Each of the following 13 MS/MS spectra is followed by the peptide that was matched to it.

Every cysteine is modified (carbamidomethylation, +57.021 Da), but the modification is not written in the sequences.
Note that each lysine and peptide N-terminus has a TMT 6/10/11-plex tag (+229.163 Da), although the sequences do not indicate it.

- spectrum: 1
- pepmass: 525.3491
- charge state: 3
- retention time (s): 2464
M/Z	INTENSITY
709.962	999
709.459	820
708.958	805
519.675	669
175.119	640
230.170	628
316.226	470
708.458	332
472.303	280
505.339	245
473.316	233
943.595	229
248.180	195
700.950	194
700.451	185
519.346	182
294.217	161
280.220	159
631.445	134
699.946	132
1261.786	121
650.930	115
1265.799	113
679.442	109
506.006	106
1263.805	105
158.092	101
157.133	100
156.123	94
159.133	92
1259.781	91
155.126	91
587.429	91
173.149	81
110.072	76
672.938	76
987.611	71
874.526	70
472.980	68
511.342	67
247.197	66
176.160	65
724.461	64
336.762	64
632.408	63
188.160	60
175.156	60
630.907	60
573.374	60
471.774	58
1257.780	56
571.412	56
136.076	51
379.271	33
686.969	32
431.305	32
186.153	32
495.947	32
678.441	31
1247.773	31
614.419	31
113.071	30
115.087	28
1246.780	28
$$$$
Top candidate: KLGADKVR
P(correct): 99%
Other possibilities: none found
Explained peaks:
519.675  precursor-NH3^3
175.119  y(1)
230.170  whole tag
316.226  y(3)^2
472.303  b(5)^2
943.595  b(5)
519.346  precursor-H2O^3
294.217  b(1)^2
631.445  y(3)
650.930  b(6)^2
158.092  y(1)-NH3
587.429  b(1)
987.611  y(7)
874.526  y(6)
379.271  b(3)^2
614.419  y(3)-NH3

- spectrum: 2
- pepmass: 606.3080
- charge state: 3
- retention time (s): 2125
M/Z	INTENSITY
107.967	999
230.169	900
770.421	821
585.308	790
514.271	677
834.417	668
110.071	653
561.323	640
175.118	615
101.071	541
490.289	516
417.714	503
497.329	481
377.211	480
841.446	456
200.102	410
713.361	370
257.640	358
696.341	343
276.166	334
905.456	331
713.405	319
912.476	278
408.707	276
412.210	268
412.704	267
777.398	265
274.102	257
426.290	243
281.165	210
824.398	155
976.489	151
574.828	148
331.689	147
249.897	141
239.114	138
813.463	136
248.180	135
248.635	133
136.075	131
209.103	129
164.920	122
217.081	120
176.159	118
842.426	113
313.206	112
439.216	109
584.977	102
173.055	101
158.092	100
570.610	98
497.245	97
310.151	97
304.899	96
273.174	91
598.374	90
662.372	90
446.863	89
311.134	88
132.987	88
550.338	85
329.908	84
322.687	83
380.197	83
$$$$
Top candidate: M(+15.99)LATDGAAQQAHTTR
P(correct): 99%
Other possibilities: none found
Explained peaks:
230.169  whole tag
770.421  b(6)-CH4SO
585.308  y(5)
514.271  y(4)
834.417  b(6)
110.071  imm. H
561.323  b(3)
175.118  y(1)
101.071  imm. Q
490.289  b(2)
497.329  b(3)-CH4SO
200.102  int(AQ)
713.361  y(6)
257.640  y(4)^2
696.341  y(6)-NH3
276.166  y(2)
905.456  b(7)
713.405  b(5)-CH4SO
412.210  y(7)-H2O^2
412.704  y(7)-NH3^2
777.398  b(5)
274.102  int(TDG)
426.290  b(2)-CH4SO
824.398  y(7)-NH3
976.489  b(8)
239.114  int(HT)
248.635  y(4)-H2O^2
209.103  int(AH)
217.081  int(TD)
584.977  precursor-CH4SO^3
173.055  int(DG)
158.092  y(1)-NH3
497.245  y(4)-NH3
310.151  int(AHT)
598.374  b(4)-CH4SO
662.372  b(4)

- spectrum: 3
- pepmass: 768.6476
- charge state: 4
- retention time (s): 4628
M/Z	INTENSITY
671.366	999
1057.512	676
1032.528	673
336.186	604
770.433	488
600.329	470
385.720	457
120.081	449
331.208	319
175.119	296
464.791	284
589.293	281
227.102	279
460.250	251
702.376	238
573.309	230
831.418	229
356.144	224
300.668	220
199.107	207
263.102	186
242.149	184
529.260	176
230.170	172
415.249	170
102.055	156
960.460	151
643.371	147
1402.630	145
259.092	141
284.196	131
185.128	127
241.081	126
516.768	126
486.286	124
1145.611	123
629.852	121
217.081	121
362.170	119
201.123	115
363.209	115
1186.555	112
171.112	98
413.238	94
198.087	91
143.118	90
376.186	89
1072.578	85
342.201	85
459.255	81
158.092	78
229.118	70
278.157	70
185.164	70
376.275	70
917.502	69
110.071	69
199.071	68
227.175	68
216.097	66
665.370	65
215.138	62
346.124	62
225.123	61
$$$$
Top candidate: GQANAVFDILAVLQSEEPEEIEEGVR
P(correct): 99%
Other possibilities: none found
Explained peaks:
671.366  b(5)
1057.512  y(9)
1032.528  b(8)
770.433  b(6)
600.329  b(4)
120.081  imm. F
331.208  y(3)
175.119  y(1)
589.293  y(5)
227.102  int(EP)
460.250  y(4)
702.376  y(6)
831.418  y(7)
356.144  int(EEP)
199.107  int(EP-CO)
263.102  int(FD)
242.149  int(LQ)
529.260  y(9)^2
230.170  whole tag
415.249  b(2)
102.055  imm. E
960.460  y(8)
643.371  a(5)
1402.630  y(12)
259.092  int(EE)
284.196  int(LAV)
185.128  int(LA)
241.081  int(EE-H2O)
486.286  b(3)
1145.611  b(9)
217.081  int(SE)
362.170  int(VFD)
201.123  int(DI-CO)
1186.555  y(10)
171.112  int(AV)
413.238  int(DILA)
198.087  int(QS-H2O)
143.118  int(AV-CO)
376.186  int(FDI)
342.201  int(DIL)
158.092  y(1)-NH3
229.118  int(DI)
917.502  b(7)
199.071  int(SE-H2O)
227.175  int(IL)
216.097  int(QS)
346.124  int(SEE)

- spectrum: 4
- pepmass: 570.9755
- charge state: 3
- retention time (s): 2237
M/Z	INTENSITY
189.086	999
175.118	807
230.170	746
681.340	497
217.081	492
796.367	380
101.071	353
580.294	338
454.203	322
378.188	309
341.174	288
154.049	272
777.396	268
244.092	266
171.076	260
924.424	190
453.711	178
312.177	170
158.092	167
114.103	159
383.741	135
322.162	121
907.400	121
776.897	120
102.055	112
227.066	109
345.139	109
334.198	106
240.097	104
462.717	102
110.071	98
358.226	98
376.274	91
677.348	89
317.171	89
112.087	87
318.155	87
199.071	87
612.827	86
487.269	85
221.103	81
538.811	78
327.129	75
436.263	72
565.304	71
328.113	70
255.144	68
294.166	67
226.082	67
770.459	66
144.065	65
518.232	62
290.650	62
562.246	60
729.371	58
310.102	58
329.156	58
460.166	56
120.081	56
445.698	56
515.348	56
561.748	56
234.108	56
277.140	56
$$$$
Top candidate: QEGGQSESFKR
P(correct): 98%
Other possibilities: none found
Explained peaks:
175.118  y(1)
230.170  whole tag
101.071  imm. Q
158.092  y(1)-NH3
383.741  y(4)^2
102.055  imm. E
358.226  b(1)
677.348  y(10)^2
112.087  imm. R-NH3
612.827  y(9)^2
487.269  b(2)
565.304  precursor-NH3^3
729.371  b(5)
120.081  imm. F
515.348  y(2)-NH3

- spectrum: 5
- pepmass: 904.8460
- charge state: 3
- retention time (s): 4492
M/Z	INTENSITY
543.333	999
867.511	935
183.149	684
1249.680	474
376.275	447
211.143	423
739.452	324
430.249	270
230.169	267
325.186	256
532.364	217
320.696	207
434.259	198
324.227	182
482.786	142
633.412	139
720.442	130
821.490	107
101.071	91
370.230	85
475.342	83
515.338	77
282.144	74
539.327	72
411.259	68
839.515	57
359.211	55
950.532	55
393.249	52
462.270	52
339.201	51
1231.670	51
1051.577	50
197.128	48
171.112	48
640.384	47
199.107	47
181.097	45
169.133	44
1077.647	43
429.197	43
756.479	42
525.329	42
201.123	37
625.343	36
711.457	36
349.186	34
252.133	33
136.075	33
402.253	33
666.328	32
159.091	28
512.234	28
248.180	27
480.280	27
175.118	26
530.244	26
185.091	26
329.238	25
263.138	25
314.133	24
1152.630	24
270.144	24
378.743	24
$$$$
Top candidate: EAIPVQPILSSVPTTETSTGVK
P(correct): 99%
Other possibilities: none found
Explained peaks:
543.333  b(3)
867.511  b(6)
183.149  int(IP-CO)
1249.680  y(10)
376.275  y(1)
211.143  int(IP)
739.452  b(5)
430.249  b(2)
230.169  whole tag
325.186  int(PVQ)
532.364  y(3)
324.227  int(PIL)
633.412  y(4)
720.442  y(5)
821.490  y(6)
101.071  imm. Q
475.342  y(2)
515.338  a(3)
411.259  int(PILS)
839.515  a(6)
359.211  b(1)
950.532  y(7)
339.201  int(QPI)
1231.670  y(10)-H2O
1051.577  y(8)
197.128  int(PV)
171.112  int(PT-CO)
640.384  b(4)
199.107  int(PT)
181.097  int(PT-H2O)
169.133  int(PV-CO)
1077.647  b(8)
429.197  int(PTTE)
201.123  int(LS)
625.343  y(10)^2
711.457  a(5)
402.253  a(2)
530.244  int(PTTET)
1152.630  y(9)

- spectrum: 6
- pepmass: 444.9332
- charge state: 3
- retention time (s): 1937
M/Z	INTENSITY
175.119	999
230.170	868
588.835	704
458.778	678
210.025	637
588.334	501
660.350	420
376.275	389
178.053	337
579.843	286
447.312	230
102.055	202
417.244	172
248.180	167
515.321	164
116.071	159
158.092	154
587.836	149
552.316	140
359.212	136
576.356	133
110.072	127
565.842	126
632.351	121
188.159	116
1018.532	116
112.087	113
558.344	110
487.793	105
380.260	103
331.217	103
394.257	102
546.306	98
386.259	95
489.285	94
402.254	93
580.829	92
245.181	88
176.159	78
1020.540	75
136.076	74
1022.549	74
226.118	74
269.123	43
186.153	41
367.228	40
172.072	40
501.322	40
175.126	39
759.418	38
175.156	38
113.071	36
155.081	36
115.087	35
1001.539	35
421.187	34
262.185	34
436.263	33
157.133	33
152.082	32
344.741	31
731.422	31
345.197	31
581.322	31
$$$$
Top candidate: EKAEIER
P(correct): 85%
Other possibilities: none found
Explained peaks:
175.119  y(1)
230.170  whole tag
458.778  b(4)^2
579.843  b(6)^2
102.055  imm. E
417.244  y(3)
515.321  b(5)^2
158.092  y(1)-NH3
359.212  b(1)
112.087  imm. R-NH3
558.344  int(KAE)
487.793  y(6)^2
331.217  a(1)
394.257  b(3)^2

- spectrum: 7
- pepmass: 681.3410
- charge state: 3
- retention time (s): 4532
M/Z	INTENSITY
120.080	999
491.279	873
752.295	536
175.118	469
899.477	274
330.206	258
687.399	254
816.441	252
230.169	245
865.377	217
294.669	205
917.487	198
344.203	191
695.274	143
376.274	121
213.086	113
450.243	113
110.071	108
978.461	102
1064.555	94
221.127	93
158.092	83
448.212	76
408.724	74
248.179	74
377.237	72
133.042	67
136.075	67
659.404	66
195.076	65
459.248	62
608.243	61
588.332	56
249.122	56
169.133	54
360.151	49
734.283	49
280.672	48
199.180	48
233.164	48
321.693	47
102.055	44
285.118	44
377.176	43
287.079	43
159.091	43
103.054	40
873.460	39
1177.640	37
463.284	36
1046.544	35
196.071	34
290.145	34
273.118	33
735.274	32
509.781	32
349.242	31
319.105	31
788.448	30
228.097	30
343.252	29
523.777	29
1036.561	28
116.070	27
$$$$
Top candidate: FNPVETFLLGSCASDR
P(correct): 99%
Other possibilities: none found
Explained peaks:
120.080  imm. F
491.279  b(2)
752.295  y(7)
175.118  y(1)
899.477  b(6)-H2O
687.399  b(4)
816.441  b(5)
230.169  whole tag
865.377  y(8)
917.487  b(6)
695.274  y(6)
978.461  y(9)
1064.555  b(7)
221.127  int(TF-CO)
158.092  y(1)-NH3
448.212  y(4)
377.237  b(1)
133.042  imm. C(cam)
659.404  a(4)
608.243  y(5)
588.332  b(3)
249.122  int(TF)
360.151  y(3)-NH3
734.283  y(7)-H2O
102.055  imm. E
377.176  y(3)
1177.640  b(8)
463.284  a(2)
1046.544  b(7)-H2O
290.145  y(2)
273.118  y(2)-NH3
735.274  y(7)-NH3
349.242  a(1)
319.105  int(SCA)
788.448  a(5)
1036.561  a(7)

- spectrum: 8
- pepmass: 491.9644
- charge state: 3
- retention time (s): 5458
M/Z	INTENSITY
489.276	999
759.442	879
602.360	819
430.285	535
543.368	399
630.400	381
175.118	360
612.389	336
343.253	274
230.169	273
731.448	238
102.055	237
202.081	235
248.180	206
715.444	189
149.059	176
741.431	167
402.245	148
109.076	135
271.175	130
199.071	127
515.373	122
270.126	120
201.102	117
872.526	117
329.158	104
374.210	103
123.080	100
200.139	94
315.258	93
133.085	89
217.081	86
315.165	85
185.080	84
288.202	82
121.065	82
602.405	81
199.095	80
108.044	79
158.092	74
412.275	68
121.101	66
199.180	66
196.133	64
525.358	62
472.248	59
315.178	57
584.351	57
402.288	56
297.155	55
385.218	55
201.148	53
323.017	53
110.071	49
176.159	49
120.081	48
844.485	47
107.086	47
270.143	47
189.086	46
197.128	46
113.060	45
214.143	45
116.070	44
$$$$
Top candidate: LSLSEILSNIR
P(correct): 99%
Other possibilities: none found
Explained peaks:
489.276  y(4)
759.442  b(5)
602.360  y(5)
430.285  b(2)
543.368  b(3)
630.400  b(4)
175.118  y(1)
612.389  b(4)-H2O
343.253  b(1)
230.169  whole tag
731.448  a(5)
102.055  imm. E
202.081  int(SN)
715.444  y(6)
741.431  b(5)-H2O
402.245  y(3)
271.175  y(2)-NH3
199.071  int(SE-H2O)
515.373  a(3)
872.526  b(6)
315.258  a(1)
217.081  int(SE)
315.165  int(LSN)
288.202  y(2)
602.405  a(4)
158.092  y(1)-NH3
412.275  b(2)-H2O
525.358  b(3)-H2O
472.248  y(4)-NH3
584.351  y(5)-H2O
402.288  a(2)
297.155  int(LSN-H2O)
385.218  y(3)-NH3
844.485  y(7)
189.086  int(SE-CO)

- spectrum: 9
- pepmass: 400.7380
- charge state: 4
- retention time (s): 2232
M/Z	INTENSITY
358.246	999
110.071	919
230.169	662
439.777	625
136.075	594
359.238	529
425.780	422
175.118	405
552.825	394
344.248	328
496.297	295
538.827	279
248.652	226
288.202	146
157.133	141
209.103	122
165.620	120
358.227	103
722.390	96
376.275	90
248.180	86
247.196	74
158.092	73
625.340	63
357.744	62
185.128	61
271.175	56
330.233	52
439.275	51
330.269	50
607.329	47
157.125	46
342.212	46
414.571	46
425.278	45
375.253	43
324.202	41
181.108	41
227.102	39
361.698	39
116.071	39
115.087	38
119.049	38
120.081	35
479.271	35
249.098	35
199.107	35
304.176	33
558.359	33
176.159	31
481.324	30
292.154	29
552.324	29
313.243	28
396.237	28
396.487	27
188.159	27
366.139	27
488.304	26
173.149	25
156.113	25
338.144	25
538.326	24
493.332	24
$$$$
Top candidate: QKYPEHAIR
P(correct): 99%
Other possibilities: none found
Explained peaks:
358.246  b(2)^2
110.071  imm. H
230.169  whole tag
439.777  b(3)^2
136.075  imm. Y
359.238  y(3)
175.118  y(1)
552.825  b(5)^2
496.297  y(4)
248.652  y(4)^2
288.202  y(2)
157.133  int(AI-CO)
209.103  int(HA)
358.227  b(1)
722.390  y(6)
158.092  y(1)-NH3
625.340  y(5)
185.128  int(AI)
271.175  y(2)-NH3
330.233  a(1)
607.329  y(5)-H2O
342.212  y(3)-NH3
414.571  b(6)^3
181.108  int(HA-CO)
227.102  int(PE)
361.698  y(6)^2
479.271  y(4)-NH3
199.107  int(PE-CO)
396.237  precursor-H2O^4
396.487  precursor-H2O^4 iso1
488.304  b(4)^2
338.144  int(EHA)

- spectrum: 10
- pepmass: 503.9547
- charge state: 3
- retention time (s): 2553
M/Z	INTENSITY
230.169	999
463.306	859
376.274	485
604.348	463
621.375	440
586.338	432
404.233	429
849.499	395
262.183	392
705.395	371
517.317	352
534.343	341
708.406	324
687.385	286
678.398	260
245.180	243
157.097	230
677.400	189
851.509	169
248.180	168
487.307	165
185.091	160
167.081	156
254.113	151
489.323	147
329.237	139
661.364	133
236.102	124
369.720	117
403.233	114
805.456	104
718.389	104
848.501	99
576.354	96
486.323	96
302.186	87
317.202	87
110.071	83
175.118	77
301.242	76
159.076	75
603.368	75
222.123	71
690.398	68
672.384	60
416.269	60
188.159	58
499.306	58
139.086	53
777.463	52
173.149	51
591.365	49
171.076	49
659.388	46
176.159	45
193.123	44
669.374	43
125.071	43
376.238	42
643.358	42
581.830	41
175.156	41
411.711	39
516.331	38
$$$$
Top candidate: SSLSTPSSASK
P(correct): 99%
Other possibilities: none found
Explained peaks:
230.169  whole tag
463.306  y(2)
376.274  y(1)
604.348  b(4)
621.375  y(4)
586.338  b(4)-H2O
404.233  b(2)
705.395  b(5)
517.317  b(3)
534.343  y(3)
708.406  y(5)
687.385  b(5)-H2O
157.097  int(PS-CO)
677.400  a(5)
185.091  int(PS)
167.081  int(PS-H2O)
489.323  a(3)
403.233  y(6)^2
805.456  y(6)
576.354  a(4)
302.186  y(4)-H2O^2
317.202  b(1)
159.076  int(SA)
603.368  y(4)-H2O
690.398  y(5)-H2O
499.306  b(3)-H2O
376.238  a(2)
516.331  y(3)-H2O

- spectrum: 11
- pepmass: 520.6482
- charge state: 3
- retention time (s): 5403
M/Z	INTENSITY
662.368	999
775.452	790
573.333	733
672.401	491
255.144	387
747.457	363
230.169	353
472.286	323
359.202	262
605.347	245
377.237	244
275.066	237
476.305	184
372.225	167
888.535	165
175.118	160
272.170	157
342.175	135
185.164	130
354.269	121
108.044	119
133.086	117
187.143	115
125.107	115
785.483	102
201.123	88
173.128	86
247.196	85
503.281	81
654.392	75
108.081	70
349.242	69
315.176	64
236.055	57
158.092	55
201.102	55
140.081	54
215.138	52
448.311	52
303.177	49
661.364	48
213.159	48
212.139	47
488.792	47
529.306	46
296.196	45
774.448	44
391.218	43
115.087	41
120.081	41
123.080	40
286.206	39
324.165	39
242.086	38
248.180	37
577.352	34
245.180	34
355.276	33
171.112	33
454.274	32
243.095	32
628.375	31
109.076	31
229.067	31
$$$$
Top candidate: FVEGLIVTLSPR
P(correct): 99%
Other possibilities: none found
Explained peaks:
662.368  b(4)
775.452  b(5)
573.333  y(5)
672.401  y(6)
255.144  y(2)-NH3
747.457  a(5)
230.169  whole tag
472.286  y(4)
359.202  y(3)
605.347  b(3)
377.237  b(1)
476.305  b(2)
888.535  b(6)
175.118  y(1)
272.170  y(2)
342.175  y(3)-NH3
185.164  int(IV-CO)
187.143  int(TL-CO)
785.483  y(7)
201.123  int(VT)
173.128  int(VT-CO)
654.392  y(6)-H2O
349.242  a(1)
158.092  y(1)-NH3
215.138  int(TL)
448.311  a(2)
213.159  int(IV)
120.081  imm. F
577.352  a(3)
171.112  int(GL)
454.274  y(4)-H2O

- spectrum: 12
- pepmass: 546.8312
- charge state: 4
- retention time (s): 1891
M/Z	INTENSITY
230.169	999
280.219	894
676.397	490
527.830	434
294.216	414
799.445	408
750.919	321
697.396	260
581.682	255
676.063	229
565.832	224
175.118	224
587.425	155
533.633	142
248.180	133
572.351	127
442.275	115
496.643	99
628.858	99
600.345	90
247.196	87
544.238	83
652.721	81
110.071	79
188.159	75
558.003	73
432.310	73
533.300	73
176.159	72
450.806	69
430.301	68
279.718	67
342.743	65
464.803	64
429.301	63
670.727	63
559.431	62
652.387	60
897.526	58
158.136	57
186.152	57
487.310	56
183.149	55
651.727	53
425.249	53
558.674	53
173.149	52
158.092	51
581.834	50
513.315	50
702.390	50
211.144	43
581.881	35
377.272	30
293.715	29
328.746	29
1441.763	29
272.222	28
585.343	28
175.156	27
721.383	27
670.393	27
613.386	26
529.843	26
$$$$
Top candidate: KPPFSDKPSAPLGR
P(correct): 99%
Other possibilities: none found
Explained peaks:
230.169  whole tag
527.830  y(8)^2
294.216  b(1)^2
799.445  y(13)^2
750.919  y(12)^2
697.396  y(7)
581.682  b(10)^3
565.832  b(6)^2
175.118  y(1)
587.425  b(1)
442.275  y(4)
496.643  b(7)^3
628.858  y(10)^2
600.345  y(6)
544.238  int(PPFSD)
558.003  b(9)^3
533.300  y(13)^3
342.743  b(2)^2
464.803  b(4)^2
559.431  a(1)
183.149  int(PL-CO)
651.727  b(12)^3
425.249  y(4)-NH3
158.092  y(1)-NH3
513.315  y(5)
702.390  y(11)^2
211.144  int(PL)
585.343  y(9)^2
613.386  int(KPSA)

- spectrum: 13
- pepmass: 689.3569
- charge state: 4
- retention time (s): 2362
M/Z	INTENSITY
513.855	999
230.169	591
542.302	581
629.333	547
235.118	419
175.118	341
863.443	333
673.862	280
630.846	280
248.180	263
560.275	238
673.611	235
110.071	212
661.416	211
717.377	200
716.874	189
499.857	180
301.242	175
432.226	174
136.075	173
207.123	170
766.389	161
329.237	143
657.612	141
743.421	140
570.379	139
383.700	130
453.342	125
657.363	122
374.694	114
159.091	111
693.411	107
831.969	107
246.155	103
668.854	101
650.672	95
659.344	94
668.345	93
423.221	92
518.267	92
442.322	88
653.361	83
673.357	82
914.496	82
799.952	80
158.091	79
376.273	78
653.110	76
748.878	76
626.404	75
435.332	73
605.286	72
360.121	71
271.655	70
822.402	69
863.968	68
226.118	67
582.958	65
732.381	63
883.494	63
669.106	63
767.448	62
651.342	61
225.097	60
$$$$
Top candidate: VLQVKPM(+15.99)DM(+15.99)EETPHSPQAAR
P(correct): 90%
Other possibilities: none found
Explained peaks:
513.855  b(5)^2
230.169  whole tag
542.302  y(5)
629.333  y(6)
235.118  int(PH)
175.118  y(1)
863.443  y(8)
673.862  precursor-CH4SO^4 iso2
673.611  precursor-CH4SO^4 iso1
110.071  imm. H
717.377  int(KPM(+15.99)D)
301.242  a(1)
432.226  y(8)^2
207.123  int(PH-CO)
766.389  y(7)
329.237  b(1)
570.379  b(3)
383.700  y(7)^2
374.694  y(7)-H2O^2
693.411  b(8)^2
246.155  y(2)
423.221  y(8)-H2O^2
442.322  b(2)
673.357  precursor-CH4SO^4
158.091  y(1)-NH3
360.121  int(PM(+15.99)D)
271.655  y(5)^2
226.118  int(PQ)
225.097  int(HS)

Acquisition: Taxonomy: Mus musculus. Recorded for this sample: material: CD4+ T cell blasts; extract: streptavidin affinity purification; mixed: p110δ-AviTag vs control pull-down, unstimulated vs TCR-stimulated. Proteins were cut into peptides with trypsin. Acquisition details: instrument Q Exactive Plus, fragmentation HCD.